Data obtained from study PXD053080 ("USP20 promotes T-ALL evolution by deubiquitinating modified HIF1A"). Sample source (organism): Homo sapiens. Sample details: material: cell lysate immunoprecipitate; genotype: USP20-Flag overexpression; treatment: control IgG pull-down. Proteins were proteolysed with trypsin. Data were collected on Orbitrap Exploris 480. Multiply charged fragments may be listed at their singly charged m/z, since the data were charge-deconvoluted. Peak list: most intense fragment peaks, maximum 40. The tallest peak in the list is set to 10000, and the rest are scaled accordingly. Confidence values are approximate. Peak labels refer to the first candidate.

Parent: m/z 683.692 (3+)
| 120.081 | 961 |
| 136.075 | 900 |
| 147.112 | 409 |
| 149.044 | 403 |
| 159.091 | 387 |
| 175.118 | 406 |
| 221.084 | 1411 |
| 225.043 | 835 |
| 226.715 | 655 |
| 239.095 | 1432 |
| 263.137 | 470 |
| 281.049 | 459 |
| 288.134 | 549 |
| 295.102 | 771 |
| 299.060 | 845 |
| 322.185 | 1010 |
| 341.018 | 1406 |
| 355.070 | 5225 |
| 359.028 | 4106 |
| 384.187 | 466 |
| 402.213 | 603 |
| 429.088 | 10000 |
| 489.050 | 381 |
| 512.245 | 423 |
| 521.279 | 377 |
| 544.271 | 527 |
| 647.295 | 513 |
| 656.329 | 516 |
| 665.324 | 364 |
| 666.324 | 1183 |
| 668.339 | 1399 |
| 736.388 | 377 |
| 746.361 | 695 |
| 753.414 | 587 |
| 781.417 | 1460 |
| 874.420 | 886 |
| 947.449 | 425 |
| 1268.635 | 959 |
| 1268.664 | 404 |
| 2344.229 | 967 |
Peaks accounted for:
y1 +R 175.118
y5 647.295
y6 +V 746.361
y7 +Q 874.420
y11 1268.635
b6 668.339
b7 +I 781.417
Best match: RLDPDAIPSPIQVIEDDR
P(correct): 90%
Chemical formula: C88H145N25O31 | Calculated monoisotopic mass: 2048.0538 Da | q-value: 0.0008 | Protein: Protein transport protein Sec24C (SEC24C, P53992) | Position in protein: 320-337 | Taxon: Homo sapiens | Measured neutral mass: 2048.054 Da